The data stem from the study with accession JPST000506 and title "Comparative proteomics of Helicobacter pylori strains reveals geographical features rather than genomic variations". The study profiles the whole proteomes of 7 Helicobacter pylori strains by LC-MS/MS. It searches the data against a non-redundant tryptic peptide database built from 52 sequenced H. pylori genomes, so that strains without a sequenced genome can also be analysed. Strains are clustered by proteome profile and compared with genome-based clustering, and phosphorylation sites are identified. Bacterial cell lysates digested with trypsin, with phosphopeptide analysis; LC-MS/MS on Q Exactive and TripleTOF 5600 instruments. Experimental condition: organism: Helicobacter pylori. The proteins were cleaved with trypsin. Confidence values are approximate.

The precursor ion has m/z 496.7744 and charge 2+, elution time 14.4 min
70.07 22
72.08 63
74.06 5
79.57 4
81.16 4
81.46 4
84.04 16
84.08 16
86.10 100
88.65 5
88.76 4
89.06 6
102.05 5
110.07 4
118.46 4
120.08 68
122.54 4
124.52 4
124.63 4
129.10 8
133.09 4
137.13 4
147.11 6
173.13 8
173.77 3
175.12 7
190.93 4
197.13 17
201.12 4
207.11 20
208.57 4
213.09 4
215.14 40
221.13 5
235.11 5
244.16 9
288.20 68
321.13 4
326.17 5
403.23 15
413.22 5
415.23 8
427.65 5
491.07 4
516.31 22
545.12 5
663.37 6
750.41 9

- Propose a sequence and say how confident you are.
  {"ELSFLDIR": "very strong"}

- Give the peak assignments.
  175.12: y1 | 288.20: y2 | 403.23: y3 | 516.31: y4 | 663.37: y5 | 750.41: y6 | 102.05: a1 | 215.14: a2 | 173.13: int(LS-CO) | 201.12: int(LS) | 207.11: int(SF-CO) | 235.11: int(SF) | 84.04: immonium E-H2O | 86.10: immonium L/I | 120.08: immonium F

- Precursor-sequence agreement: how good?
  The theoretical m/z is 496.7742, which gives an error of +0.4 ppm.

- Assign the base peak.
  The signal at m/z 86.10 is annotated immonium L/I: the immonium ion of leucine or isoleucine.

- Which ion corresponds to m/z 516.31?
  Identity of m/z 516.31: y4 - the last 4 residues (LDIR), charge 1+.